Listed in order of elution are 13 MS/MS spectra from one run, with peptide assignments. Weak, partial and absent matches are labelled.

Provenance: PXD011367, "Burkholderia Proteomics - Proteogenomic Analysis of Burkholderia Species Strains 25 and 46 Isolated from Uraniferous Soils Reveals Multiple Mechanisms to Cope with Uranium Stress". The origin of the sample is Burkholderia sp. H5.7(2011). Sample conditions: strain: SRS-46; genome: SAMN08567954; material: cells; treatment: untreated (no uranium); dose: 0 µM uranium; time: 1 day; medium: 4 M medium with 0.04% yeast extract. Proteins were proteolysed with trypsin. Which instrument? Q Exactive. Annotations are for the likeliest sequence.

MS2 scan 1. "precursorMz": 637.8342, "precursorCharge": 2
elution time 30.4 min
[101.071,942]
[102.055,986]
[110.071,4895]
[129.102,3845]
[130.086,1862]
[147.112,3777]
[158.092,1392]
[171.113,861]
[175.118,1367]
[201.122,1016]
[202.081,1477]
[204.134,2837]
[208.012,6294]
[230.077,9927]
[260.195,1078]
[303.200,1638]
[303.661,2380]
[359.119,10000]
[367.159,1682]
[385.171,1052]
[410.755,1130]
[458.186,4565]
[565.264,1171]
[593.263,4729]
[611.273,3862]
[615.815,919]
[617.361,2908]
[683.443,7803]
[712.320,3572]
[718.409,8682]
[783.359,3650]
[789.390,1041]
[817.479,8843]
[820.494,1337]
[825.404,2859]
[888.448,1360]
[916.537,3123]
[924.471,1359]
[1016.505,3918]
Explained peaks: 359.119 is b3, 230.077 is b2, 817.479 is y9, 718.409 is y8, 458.186 is b4, 129.102 is y1-18, 147.112 is y1, 916.537 is y10, 617.361 is y7, 204.134 is y2, 130.086 is y1-17, 303.200 is y3, 202.081 is a2, 201.122 is VT internal, 102.055 is imm E, 171.113 is GL internal
Suggested sequence: [+57.0215]-GDEVVTSGGLVGK [0.65]; or GD[+57.0215]EVVTSGGLVGK [0.10]
Same sequence; the site is what is uncertain.
Observed mass: 1273.654 Da

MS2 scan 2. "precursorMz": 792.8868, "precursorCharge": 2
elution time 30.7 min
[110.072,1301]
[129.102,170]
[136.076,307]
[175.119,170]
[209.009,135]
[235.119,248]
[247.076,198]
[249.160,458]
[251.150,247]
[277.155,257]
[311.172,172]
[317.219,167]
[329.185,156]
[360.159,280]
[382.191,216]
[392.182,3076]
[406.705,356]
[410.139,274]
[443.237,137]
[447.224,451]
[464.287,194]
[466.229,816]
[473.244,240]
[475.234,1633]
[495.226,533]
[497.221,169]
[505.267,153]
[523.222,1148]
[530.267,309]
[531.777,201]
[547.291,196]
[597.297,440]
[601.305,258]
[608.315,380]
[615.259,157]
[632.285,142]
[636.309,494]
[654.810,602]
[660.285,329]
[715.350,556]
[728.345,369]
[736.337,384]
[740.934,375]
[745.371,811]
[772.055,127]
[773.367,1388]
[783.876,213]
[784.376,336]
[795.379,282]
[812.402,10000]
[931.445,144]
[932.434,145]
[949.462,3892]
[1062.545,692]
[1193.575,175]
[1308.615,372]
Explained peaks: -
Suggested sequence: no reliable match
Observed mass: 1583.759 Da

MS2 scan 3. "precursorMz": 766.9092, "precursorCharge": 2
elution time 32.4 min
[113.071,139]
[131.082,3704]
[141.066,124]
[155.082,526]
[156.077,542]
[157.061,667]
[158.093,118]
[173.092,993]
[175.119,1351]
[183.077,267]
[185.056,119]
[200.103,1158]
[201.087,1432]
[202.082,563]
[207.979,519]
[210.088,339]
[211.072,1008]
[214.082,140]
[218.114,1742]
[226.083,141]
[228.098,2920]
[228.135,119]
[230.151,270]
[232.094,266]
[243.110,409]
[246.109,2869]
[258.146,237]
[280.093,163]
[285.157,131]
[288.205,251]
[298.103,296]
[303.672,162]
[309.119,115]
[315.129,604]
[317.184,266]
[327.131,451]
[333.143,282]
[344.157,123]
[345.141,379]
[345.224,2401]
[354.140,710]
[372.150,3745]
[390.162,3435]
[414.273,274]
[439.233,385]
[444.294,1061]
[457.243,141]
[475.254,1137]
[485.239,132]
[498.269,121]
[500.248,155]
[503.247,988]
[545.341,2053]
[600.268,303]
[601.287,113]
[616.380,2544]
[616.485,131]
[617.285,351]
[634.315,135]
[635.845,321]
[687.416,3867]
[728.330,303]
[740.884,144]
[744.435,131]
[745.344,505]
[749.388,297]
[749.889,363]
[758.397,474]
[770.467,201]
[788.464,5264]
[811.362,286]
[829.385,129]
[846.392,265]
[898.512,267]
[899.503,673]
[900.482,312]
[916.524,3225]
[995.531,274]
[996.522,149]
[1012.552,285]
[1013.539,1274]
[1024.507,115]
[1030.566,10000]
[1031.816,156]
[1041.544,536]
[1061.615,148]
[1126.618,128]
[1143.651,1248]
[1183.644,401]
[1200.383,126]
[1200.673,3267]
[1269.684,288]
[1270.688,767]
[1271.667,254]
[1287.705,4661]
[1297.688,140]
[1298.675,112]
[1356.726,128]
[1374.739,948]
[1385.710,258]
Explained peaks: 1030.566 is y10, 788.464 is y8, 1287.705 is y13, 687.416 is y7, 372.150 is b4-18, 131.082 is a1, 390.162 is b4, 1200.673 is y12, 916.524 is y9, 228.098 is b2-18, 246.109 is b2, 616.380 is y6, 345.224 is y3, 545.341 is y5, 218.114 is a2, 175.119 is y1, 1013.539 is y10-17, 1143.651 is y11, 475.254 is a5, 444.294 is y4, 173.092 is TA internal, 503.247 is b5, 1374.739 is y14, 1270.688 is y13-17, 899.503 is y9-17, 315.129 is b3-18, 155.082 is TA-18 internal, 745.344 is b7, 758.397 is precursor-17^2+, 243.110 is NQ internal, 1183.644 is y12-17, 617.285 is b6, 635.845 is y13-17^2+, 600.268 is b6-17, 728.330 is b7-17, 1269.684 is y13-18, 1012.552 is y10-18, 333.143 is b3, 898.512 is y9-18, 232.094 is SSG internal, 846.392 is b8, 288.205 is y2, 258.146 is SGI internal, 457.243 is INQT internal, 214.082 is SSG-18 internal, 485.239 is b5-18, 285.157 is GIN internal, 1126.618 is y11-17, 1356.726 is y14-18, 344.157 is NQT internal, 228.135 is IN internal, 158.093 is y1-17
Suggested sequence: [+57.0215]-TSSGINQTAATVGLR [0.75]
Observed mass: 1531.804 Da

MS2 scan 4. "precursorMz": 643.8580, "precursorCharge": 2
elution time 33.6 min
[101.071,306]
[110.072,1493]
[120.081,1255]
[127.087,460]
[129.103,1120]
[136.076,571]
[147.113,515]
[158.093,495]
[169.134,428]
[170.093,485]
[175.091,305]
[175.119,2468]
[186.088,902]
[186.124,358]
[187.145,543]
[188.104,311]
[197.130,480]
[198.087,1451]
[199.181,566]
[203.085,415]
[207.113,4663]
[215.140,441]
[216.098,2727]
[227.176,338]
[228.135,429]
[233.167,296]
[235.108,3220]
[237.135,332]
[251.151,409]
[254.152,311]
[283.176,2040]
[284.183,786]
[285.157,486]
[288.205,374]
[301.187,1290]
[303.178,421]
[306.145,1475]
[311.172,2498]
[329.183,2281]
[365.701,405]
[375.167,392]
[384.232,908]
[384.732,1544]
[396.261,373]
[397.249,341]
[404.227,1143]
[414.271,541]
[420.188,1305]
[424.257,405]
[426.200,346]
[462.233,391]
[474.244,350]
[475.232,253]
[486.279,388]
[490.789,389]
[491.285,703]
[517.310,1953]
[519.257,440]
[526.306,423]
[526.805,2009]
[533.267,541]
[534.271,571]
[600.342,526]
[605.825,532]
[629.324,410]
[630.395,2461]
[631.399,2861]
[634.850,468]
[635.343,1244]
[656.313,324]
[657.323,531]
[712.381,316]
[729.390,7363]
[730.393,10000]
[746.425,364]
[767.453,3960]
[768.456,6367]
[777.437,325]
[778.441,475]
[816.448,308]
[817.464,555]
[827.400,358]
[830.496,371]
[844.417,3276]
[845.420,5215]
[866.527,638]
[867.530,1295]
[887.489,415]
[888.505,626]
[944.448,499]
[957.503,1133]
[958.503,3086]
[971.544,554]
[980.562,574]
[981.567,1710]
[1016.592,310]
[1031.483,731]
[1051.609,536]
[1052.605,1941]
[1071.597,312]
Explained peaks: 768.456 is y6 isotope, 207.113 is a2, 767.453 is y6, 235.108 is b2, 631.399 is y5 isotope, 175.119 is y1, 630.395 is y5, 526.805 is y9^2+ isotope, 517.310 is y4, 1052.605 is y9 isotope, 981.567 is y8 isotope, 384.732 is y6^2+ isotope, 110.072 is imm H, 306.145 is b3, 420.188 is b4, 867.530 is y7 isotope, 120.081 is imm F, 404.227 is y3, 384.232 is y6^2+, 866.527 is y7, 980.562 is y8, 1051.609 is y9, 158.093 is y1-17, 285.157 is ANV internal, 519.257 is b5, 526.306 is y9^2+, 303.178 is y2, 490.789 is y8^2+, 656.313 is b6, 101.071 is imm Q
Suggested sequence: SFANVHLLTQR with an M+1 precursor [0.99]
Molecular formula: C57H92N18O16; Intensity explained: 41%; Bonds covered: 9 of 10; Observed mass: 1285.701 Da (M+1 peak)

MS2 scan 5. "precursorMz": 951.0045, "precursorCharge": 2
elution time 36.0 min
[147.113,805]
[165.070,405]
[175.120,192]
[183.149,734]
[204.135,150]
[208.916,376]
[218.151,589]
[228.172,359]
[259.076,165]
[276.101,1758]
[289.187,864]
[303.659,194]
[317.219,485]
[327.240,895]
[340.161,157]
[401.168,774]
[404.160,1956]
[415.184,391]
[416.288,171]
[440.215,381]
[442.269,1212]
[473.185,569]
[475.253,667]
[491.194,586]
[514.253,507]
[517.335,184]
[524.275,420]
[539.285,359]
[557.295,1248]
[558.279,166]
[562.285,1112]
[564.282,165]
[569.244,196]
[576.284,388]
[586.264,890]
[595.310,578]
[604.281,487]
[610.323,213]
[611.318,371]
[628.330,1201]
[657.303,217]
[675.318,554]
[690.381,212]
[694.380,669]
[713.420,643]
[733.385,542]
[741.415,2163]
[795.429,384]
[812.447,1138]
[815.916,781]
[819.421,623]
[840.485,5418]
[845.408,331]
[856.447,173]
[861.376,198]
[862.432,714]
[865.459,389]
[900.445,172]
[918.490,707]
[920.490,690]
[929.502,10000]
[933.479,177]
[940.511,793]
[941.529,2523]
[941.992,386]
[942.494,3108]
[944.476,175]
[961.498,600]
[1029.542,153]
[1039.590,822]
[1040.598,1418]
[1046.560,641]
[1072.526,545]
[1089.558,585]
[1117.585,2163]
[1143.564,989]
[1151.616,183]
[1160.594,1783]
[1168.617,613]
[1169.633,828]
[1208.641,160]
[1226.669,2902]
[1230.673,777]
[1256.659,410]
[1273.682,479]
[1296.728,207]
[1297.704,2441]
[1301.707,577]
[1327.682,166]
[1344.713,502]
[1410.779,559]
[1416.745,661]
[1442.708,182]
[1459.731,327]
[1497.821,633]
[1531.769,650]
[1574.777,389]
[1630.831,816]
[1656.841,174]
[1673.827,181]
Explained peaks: 942.494 is precursor-17^2+, 741.415 is b7, 1160.594 is y11, 557.295 is b5, 442.269 is b4, 628.330 is b6, 812.447 is b8, 562.285 is y6, 1143.564 is y11-17, 327.240 is b3, 289.187 is y3, 1039.590 is b10, 147.113 is y1, 940.511 is b9, 401.168 is VDDA internal, 862.432 is y8, 475.253 is y5, 713.420 is a7, 1168.617 is b11, 961.498 is y9, 218.151 is y2, 1089.558 is y10, 1072.526 is y10-17, 733.385 is y7, 1344.713 is y13, 1273.682 is y12, 1256.659 is y12-17, 415.184 is DDAI internal, 1574.777 is y15, 941.992 is precursor-18^2+, 795.429 is b8-17, 228.172 is b2, 539.285 is b5-18, 845.408 is y8-17, 1459.731 is y14, 610.323 is b6-18, 1442.708 is y14-17, 1673.827 is y16, 944.476 is y9-17, 1327.682 is y13-17
Suggested sequence: KVVDDAIAQVEK[+43.0058]SGEAAK [0.90]
Molecular formula: C80H137N23O30; Intensity explained: 36%; Bonds covered: 15 of 17; Observed mass: 1899.994 Da

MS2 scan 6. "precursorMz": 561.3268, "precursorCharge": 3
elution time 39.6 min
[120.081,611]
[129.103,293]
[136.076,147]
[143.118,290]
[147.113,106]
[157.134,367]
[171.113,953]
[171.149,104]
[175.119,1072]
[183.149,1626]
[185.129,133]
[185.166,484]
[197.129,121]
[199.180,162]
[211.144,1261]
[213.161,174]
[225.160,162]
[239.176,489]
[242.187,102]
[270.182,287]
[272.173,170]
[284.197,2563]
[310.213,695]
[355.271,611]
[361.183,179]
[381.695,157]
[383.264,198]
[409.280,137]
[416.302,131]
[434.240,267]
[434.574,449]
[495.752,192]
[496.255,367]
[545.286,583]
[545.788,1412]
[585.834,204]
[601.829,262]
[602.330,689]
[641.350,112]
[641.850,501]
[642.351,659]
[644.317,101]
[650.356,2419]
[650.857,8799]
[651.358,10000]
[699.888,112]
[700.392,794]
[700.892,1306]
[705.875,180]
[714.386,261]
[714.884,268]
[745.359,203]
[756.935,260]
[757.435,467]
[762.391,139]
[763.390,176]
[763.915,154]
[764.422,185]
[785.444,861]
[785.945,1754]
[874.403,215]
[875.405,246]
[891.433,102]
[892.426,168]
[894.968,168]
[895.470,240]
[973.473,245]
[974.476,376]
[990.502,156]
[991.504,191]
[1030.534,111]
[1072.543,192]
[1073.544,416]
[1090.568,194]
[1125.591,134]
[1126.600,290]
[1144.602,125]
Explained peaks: 284.197 is b3, 650.356 is y12^2+, 175.119 is y1, 171.113 is b2, 310.213 is LVP internal, 355.271 is a4, 545.286 is y10^2+, 143.118 is a2, 270.182 is GLV internal, 601.829 is y11^2+, 973.473 is y9-17, 874.403 is y8-17, 745.359 is y7-17, 383.264 is b4, 495.752 is y9^2+, 1072.543 is y10-17, 991.504 is y9 isotope, 361.183 is y3, 381.695 is y7^2+, 990.502 is y9, 762.391 is y7, 409.280 is VPIV internal, 641.350 is y12-18^2+, 699.888 is y13^2+, 891.433 is y8, 644.317 is y6-17
Suggested sequence: LGLVPIVVETSGRGER [0.99]
Molecular formula: C73H128N22O23; Intensity explained: 24%; Bonds covered: 10 of 15; Observed mass: 1680.959 Da

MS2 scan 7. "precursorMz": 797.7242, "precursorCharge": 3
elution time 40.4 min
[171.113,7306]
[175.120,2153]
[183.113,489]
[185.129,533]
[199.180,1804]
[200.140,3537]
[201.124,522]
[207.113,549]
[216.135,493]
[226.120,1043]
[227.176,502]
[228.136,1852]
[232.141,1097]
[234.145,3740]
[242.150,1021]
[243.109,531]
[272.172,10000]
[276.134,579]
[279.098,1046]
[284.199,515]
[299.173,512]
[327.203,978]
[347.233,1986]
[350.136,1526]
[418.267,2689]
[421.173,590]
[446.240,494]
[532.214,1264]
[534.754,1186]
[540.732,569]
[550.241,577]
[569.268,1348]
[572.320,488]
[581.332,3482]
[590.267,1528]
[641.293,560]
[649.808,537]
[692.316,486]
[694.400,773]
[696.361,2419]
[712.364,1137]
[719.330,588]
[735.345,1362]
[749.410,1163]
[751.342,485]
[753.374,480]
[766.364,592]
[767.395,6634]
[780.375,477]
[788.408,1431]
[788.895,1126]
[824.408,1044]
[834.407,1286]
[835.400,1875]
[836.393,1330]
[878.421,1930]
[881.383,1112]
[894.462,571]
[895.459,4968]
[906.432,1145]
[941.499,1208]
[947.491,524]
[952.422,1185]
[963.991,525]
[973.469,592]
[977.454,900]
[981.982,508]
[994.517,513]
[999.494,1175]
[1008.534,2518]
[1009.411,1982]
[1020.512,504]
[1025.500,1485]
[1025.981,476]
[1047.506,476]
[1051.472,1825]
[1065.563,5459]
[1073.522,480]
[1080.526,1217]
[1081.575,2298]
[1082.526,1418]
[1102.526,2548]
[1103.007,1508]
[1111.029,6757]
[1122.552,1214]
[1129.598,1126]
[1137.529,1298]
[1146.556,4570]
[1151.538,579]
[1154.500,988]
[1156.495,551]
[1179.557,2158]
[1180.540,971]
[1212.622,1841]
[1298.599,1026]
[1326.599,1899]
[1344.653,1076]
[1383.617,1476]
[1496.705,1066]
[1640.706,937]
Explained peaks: -
Suggested sequence: unidentified
Observed mass: 2390.151 Da

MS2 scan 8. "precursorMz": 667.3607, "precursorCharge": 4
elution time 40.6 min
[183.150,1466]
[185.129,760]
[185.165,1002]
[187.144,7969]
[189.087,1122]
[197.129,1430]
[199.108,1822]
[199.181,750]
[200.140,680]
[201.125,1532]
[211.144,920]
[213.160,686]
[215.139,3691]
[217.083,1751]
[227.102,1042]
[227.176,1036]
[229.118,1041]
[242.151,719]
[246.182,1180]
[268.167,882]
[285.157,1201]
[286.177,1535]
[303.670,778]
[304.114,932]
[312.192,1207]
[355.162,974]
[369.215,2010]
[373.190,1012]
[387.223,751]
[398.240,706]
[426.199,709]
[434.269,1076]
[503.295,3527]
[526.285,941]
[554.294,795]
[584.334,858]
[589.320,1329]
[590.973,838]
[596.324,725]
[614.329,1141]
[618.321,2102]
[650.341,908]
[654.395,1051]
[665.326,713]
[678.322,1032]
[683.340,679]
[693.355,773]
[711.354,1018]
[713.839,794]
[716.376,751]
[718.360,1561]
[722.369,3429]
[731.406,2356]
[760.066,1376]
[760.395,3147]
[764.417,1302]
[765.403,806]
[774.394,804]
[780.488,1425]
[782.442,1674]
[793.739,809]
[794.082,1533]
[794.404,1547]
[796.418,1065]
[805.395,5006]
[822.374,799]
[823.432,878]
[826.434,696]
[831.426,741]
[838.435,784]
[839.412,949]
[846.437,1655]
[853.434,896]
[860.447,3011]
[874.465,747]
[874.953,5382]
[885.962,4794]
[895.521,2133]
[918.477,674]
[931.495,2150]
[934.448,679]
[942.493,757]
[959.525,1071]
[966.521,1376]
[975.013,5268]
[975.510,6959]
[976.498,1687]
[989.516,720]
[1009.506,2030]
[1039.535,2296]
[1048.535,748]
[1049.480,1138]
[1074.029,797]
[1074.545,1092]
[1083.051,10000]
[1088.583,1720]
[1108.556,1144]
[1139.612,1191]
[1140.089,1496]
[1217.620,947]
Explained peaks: 975.510 is y9, 805.395 is y7, 885.962 is y16^2+, 895.521 is b8, 199.108 is b2, 1088.583 is y10, 782.442 is b7, 718.360 is y6, 589.320 is y5, 764.417 is b7-18, 312.192 is b3, 246.182 is y2, 355.162 is PEQ internal, 1217.620 is y11, 526.285 is b5, 590.973 is y16^3+, 765.403 is b7-17, 774.394 is b21^3+, 554.294 is PEQAK internal, 942.493 is y17^2+, 426.199 is PEQA internal, 683.340 is PEQAKE internal, 918.477 is y8
Suggested sequence: TPLVDKQIPEQAKELGISEDEVVK with an M+1 precursor [0.98]
Molecular formula: C117H197N29O41; Intensity explained: 25%; Bonds covered: 14 of 23; Observed mass: 2665.414 Da (M+1 peak)

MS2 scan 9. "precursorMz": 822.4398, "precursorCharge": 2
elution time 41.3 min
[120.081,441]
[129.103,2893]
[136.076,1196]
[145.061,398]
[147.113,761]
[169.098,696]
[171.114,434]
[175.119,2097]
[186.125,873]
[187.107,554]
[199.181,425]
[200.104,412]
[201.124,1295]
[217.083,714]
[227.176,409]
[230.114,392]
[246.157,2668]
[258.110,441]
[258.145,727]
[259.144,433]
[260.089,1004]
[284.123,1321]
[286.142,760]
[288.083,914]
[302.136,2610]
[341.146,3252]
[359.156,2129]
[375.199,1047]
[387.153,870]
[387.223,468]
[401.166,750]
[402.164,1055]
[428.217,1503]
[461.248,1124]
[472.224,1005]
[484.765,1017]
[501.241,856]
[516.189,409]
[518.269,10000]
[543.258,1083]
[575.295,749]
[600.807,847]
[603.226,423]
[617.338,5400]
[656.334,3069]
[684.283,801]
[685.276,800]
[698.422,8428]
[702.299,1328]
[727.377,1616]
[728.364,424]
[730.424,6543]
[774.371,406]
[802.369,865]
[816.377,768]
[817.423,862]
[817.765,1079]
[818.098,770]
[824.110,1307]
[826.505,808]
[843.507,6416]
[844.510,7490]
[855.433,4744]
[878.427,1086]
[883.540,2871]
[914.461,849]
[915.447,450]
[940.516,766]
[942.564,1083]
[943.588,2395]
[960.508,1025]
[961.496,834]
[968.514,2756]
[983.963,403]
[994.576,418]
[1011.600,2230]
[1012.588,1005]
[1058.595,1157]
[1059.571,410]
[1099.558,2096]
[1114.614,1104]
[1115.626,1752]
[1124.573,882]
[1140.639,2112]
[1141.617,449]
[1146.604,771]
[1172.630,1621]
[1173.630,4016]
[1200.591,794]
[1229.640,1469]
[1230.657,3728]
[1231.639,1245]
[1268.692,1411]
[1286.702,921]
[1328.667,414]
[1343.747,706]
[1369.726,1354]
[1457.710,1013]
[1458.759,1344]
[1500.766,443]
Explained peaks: 518.269 is y5, 730.424 is y7, 843.507 is y8, 617.338 is y6, 302.136 is b3, 175.119 is y1, 1229.640 is y11, 702.299 is b6, 284.123 is b3-18, 461.248 is y4, 1114.614 is y10, 942.564 is y9, 387.153 is DD[+57.0215]V internal, 501.241 is y5-17, 914.461 is b8, 684.283 is b6-18, 401.166 is IDD[+57.0215] internal, 169.098 is b2-18, 187.107 is b2, 259.144 is y2-17
Suggested sequence: VSDIDD[+57.0215]VILVGGQTR [0.35]; or VSD[+57.0215]IDDVILVGGQTR [0.35]
Same sequence; the site is what is uncertain.
Observed mass: 1642.865 Da

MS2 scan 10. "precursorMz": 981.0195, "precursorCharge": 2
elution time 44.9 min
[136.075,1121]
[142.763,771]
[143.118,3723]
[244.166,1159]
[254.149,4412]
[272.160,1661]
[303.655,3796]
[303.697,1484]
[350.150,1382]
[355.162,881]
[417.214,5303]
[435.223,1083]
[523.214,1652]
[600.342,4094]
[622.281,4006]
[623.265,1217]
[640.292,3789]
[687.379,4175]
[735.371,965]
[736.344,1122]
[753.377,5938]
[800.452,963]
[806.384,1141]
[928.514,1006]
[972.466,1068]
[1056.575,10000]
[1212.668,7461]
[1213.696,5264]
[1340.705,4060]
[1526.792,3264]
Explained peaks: 1056.575 is y10, 1212.668 is y12, 417.214 is b3-18, 254.149 is b2-18, 687.379 is y6, 600.342 is y5, 1340.705 is y13, 143.118 is a1, 1526.792 is y14, 272.160 is b2, 350.150 is YW internal, 244.166 is a2, 806.384 is b6, 136.075 is imm Y, 435.223 is b3, 928.514 is y8, 800.452 is y7
Suggested sequence: [+57.0215]-LTYWQGVGAQLSPTVQR [0.70]
Observed mass: 1960.024 Da

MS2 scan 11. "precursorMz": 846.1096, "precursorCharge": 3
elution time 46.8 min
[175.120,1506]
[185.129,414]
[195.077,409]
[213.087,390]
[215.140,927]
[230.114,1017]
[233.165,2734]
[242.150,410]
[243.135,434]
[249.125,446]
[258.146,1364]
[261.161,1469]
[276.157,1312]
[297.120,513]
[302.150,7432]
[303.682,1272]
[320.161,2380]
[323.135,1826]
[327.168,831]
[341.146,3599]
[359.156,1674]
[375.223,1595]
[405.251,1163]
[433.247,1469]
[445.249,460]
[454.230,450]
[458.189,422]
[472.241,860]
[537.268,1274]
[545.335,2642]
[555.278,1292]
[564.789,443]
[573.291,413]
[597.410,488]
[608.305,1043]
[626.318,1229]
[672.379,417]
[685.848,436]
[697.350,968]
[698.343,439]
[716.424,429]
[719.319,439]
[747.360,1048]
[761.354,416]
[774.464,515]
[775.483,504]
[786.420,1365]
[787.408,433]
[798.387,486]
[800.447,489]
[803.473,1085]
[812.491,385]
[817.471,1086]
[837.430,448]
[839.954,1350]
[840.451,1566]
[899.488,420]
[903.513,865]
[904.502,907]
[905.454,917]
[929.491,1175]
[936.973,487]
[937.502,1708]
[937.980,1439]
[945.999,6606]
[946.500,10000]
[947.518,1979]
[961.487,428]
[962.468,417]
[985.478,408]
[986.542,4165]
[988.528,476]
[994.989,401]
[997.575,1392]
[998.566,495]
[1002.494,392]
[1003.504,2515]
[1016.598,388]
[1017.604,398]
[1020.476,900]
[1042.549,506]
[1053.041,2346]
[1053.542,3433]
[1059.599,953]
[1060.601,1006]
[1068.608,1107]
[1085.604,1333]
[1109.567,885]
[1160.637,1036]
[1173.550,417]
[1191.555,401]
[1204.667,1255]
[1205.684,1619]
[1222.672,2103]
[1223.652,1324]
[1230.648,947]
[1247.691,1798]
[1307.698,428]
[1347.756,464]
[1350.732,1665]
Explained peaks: 341.146 is b3-18, 545.335 is y5, 1247.691 is y11, 359.156 is b3, 375.223 is y3, 937.980 is y18-18^2+, 258.146 is y2-18, 276.157 is y2, 555.278 is b5-18, 626.318 is b6-18, 929.491 is y8-17, 817.471 is y7, 1160.637 is y10, 1060.601 is y9 isotope, 697.350 is b7-18, 1059.599 is y9, 1230.648 is y11-17, 472.241 is b4, 800.447 is y7-17, 798.387 is b8-18, 454.230 is b4-18, 698.343 is b7-17, 716.424 is y6, 1173.550 is b12-17, 573.291 is b5, 213.087 is b2-18
Suggested sequence: ETQLTAATTSDAVSTLETK[+43.0058]GLVEK [0.40]
Observed mass: 2535.307 Da

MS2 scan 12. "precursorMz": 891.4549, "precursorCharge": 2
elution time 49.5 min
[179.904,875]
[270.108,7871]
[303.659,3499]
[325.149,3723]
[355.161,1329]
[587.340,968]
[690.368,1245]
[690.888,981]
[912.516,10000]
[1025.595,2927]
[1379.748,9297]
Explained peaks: 912.516 is y8, 1379.748 is y12, 270.108 is b3, 1025.595 is y9, 355.161 is PEQ internal, 690.368 is y12^2+, 587.340 is y5
Suggested sequence: GPDMPEQLPIDEVLAR with an M+2 precursor [0.45]; or GPDMPEQLPLDEVLAR with an M+2 precursor [0.45]
Leucine and isoleucine cannot be told apart here.
Observed mass: 1780.895 Da (M+2 peak)

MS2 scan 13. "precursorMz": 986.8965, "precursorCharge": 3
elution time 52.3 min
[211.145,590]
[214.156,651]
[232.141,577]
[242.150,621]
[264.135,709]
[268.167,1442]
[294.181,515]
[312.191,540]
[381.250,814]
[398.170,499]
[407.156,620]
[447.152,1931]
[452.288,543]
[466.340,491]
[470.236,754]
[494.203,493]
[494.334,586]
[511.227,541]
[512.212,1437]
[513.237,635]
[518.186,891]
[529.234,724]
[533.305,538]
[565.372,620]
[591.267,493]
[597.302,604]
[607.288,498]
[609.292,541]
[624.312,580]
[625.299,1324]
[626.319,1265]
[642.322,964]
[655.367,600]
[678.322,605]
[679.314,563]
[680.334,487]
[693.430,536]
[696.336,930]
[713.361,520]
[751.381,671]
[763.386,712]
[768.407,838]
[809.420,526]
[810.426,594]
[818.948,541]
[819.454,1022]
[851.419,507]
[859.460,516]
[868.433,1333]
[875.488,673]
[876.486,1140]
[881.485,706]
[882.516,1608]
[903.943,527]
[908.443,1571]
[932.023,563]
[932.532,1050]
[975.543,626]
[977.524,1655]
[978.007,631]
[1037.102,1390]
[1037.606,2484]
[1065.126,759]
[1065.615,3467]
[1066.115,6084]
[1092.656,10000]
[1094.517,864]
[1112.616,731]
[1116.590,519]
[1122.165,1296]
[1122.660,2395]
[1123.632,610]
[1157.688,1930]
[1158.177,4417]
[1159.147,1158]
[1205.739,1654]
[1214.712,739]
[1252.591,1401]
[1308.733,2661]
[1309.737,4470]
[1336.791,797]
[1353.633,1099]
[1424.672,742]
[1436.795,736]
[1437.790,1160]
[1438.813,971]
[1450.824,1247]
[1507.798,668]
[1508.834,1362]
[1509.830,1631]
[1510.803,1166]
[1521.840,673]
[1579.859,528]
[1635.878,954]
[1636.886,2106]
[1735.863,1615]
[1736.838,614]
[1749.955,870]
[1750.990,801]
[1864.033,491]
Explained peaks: 1066.115 is y21^2+ isotope, 1309.737 is y12 isotope, 1065.615 is y21^2+, 1308.733 is y12, 1037.606 is y20^2+ isotope, 1122.660 is y22^2+ isotope, 1636.886 is y16, 1157.688 is y23^2+, 1509.830 is y14 isotope, 268.167 is IGP internal, 512.212 is b6-17, 1037.102 is y20^2+, 1508.834 is y14, 625.299 is b7-17, 1122.165 is y22^2+, 1437.790 is y13, 876.486 is y8, 932.532 is y18^2+ isotope, 819.454 is y16^2+ isotope, 642.322 is b7, 696.336 is b8-17, 1749.955 is y17, 381.250 is IGPI internal, 1112.616 is y10, 529.234 is b6, 763.386 is y7, 875.488 is y17^2+, 975.543 is y9, 242.150 is AIG internal, 565.372 is PILLGA internal, 810.426 is y16-17^2+, 494.334 is PILLG internal, 624.312 is b7-18, 932.023 is y18^2+, 511.227 is b6-18, 818.948 is y16^2+, 533.305 is y5, 1579.859 is y15, 809.420 is b9-17, 713.361 is b8, 859.460 is y8-17, 398.170 is b5-17
Suggested sequence: TAAGNNIAIGPILLGAAEPVHVLTESATVR with an M+3 precursor [0.90]
Molecular formula: C130H219N37O41; Intensity explained: 47%; Bonds covered: 17 of 29; Observed mass: 2957.668 Da (M+3 peak)